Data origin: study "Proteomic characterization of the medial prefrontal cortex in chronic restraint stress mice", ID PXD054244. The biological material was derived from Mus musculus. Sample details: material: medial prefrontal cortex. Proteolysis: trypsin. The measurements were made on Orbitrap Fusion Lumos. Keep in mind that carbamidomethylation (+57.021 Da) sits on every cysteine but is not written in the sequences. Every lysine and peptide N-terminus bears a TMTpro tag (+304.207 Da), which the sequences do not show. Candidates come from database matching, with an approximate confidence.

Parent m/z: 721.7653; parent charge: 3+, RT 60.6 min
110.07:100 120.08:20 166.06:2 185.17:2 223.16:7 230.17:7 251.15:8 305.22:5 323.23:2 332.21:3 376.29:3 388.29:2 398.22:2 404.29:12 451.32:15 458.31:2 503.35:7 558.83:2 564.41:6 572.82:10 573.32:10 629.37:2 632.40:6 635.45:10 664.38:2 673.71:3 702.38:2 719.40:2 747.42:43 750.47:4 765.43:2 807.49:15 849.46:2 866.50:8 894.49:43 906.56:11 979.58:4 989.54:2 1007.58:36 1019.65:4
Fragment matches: 451.32 y1, 564.41 y2, 635.45 y3, 750.47 y4, 807.49 y5, 906.56 y6, 1019.65 y7, 404.29 b1, 503.35 b2, 632.40 b3, 747.42 b4, 894.49 b5, 1007.58 b6, 572.82 b7^2+, 629.37 b8^2+, 376.29 a1, 866.50 a5, 979.58 a6, 223.16 int(IH-28), 251.15 int(IH), 398.22 int(FIH), 110.07 imm H, 120.08 imm F, 305.22 cleaved tag, 573.32 b7^2+ iso1
Assignment: VVEDFIHLVGDALK (almost certain, 99%)
Modifications: only the fixed ones | Elemental formula: C88[13C]14H165N19[15N]4O27 | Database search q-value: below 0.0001 | From protein: Adhesion G protein-coupled receptor B2 (Adgrb2, Q8CGM1) | Residues: 688-701 | Taxon: Mus musculus | Observed mass: 2162.274 Da